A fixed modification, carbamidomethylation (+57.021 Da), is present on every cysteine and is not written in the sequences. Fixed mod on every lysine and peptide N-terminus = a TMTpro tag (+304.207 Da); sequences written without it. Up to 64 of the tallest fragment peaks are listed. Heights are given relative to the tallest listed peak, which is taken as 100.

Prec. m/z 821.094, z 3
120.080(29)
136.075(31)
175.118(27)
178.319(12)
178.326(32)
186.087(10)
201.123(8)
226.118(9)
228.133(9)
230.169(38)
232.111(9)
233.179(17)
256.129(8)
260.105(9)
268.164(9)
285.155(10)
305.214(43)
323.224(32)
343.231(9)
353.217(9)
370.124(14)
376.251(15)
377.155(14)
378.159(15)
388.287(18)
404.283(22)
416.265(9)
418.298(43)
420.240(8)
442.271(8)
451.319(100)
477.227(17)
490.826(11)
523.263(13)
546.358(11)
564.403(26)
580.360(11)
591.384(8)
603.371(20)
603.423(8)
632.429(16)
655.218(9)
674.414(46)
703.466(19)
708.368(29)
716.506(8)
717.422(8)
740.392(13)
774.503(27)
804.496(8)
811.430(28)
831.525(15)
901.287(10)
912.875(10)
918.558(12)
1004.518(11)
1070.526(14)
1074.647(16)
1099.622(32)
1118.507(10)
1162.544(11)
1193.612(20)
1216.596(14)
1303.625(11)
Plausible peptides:
1. ILTAAGSCDVVCVACEK | very strong, 99%
Calculated mass: 2460.2672 Da
Backbone bonds with an ion: 12 of 16
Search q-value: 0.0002
Source protein: Protein HIRA (HIRA, P54198)
Residues: 738-754
Taxon: Homo sapiens
Measured neutral mass: 2460.260 Da
Order not fixed by the main ion series: L2-T3, C8-D9, C12-V13
Annotation:
intact tag 305.21
b1 418.30
y1 451.32
y2 580.36
b3 632.43
b4 703.47
y3 740.39
b5 774.50
y4 811.43
b6 831.53
b7 918.56
y6 1070.53
b9 1193.61

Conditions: The analysed material came from Homo sapiens. Recorded for this sample: strain: SK-N-BE(2)C; material: cells; medium: DMEM with 10% fetal bovine serum; mixed conditions: Regorafenib vs DMSO vehicle, DHODH shRNA knockdown vs LacZ control; fraction: fraction 7. The peptides come from proteins digested with trypsin. Instrument used: Orbitrap Fusion Lumos. Fragmentation used: HCD.